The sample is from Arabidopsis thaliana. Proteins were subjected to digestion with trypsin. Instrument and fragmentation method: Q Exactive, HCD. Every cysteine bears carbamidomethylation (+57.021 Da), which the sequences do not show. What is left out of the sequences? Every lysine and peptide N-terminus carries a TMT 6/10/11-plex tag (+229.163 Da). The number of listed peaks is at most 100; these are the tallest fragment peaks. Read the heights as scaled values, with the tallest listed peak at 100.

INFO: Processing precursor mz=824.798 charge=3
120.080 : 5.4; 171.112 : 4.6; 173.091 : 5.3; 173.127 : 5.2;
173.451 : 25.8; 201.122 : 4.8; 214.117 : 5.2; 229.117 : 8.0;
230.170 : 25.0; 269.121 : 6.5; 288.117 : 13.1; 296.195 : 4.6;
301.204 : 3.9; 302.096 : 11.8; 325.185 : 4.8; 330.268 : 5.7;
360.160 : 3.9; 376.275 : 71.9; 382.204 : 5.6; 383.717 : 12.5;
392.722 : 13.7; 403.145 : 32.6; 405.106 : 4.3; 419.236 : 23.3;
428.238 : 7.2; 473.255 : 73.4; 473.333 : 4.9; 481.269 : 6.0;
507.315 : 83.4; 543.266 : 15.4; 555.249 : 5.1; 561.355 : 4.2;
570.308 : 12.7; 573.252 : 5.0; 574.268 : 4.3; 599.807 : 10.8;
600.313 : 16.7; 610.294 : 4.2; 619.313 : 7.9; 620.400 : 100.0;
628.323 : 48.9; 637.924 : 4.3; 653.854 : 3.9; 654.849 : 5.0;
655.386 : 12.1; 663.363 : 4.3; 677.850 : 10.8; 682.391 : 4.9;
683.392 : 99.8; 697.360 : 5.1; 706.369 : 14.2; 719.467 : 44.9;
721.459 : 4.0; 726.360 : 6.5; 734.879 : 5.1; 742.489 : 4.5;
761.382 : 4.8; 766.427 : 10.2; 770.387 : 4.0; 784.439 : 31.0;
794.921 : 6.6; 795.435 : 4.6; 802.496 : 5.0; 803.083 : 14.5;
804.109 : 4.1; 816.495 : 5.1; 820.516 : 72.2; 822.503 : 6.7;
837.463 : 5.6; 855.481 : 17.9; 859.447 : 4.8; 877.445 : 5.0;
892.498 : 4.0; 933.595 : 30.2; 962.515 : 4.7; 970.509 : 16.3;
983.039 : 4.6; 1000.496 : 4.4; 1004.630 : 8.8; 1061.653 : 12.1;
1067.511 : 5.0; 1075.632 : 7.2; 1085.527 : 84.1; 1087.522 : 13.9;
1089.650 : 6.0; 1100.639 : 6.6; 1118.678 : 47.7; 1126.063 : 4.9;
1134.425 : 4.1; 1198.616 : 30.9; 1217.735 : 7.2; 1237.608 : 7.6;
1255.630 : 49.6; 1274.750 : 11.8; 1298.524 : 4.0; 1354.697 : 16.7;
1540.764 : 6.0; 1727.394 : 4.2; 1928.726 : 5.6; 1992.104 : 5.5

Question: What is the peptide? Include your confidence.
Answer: AGDPITADDLGVGGALTVLMK
Assignment confidence: high, 99%

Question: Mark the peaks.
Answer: y3 620.400, b5 683.392, b9 1085.527, y2 507.315, b3 473.255, y5 820.516, y1 376.275, b11 1255.630, y9 1118.678, y4 719.467, internal TADD 403.145, b6 784.439, b10 1198.616, y6 933.595, cleaved tag 230.170, b7 855.481, b12 1354.697, b8 970.509, internal TAD 288.117, b4 570.308, y8 1061.653, internal ADD 302.096, y11 1274.750, b6-H2O 766.427, y7 1004.630, internal DL 229.117, b11-H2O 1237.608, y10 1217.735, b7-H2O 837.463, internal TA 173.091, internal TV-CO 173.127, internal GVG 214.117, b9-H2O 1067.511, y5-H2O 802.496, internal TV 201.122, internal LG 171.112, b1 301.204

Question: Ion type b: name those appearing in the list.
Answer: b1, b3, b4, b5, b6, b7, b8, b9, b10, b11 and b12.

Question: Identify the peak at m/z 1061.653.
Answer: Assignment for m/z 1061.653: y8, i.e. the last 8 residues (GALTVLMK), charge 1+.